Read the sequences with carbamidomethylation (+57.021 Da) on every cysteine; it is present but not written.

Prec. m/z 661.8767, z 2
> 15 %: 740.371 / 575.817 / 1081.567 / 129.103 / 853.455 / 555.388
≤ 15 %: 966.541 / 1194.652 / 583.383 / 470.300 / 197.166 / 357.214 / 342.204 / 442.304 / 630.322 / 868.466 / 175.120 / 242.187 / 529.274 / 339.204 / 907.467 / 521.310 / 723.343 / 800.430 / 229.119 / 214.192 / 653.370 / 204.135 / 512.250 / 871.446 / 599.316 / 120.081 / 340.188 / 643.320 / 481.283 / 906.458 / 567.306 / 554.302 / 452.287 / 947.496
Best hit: KIDIIPNPQER
Reliability: almost certain
Could also be: -
Modified residues: none
Elemental formula: C58H99N17O18
Calculated mass: 1321.7354 Da
Backbone bonds with an ion: 8 of 10
Peaks accounted for:
ion	m/z
y1	175.120
y4	529.274
y5	643.320
y6	740.371
y7	853.455
y8	966.541
y9	1081.567
y10	1194.652
b2	242.187
b3	357.214
b4	470.300
b5	583.383
y4-NH3	512.250
y6-NH3	723.343
b3-H2O	339.204
b3-NH3	340.188
b4-H2O	452.287
a2	214.192
a4	442.304
a5	555.388
precursor-NH3++	653.370
internal ID	229.119
internal IDI	342.204

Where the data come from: Species: Homo sapiens. MS/MS fragmentation: HCD.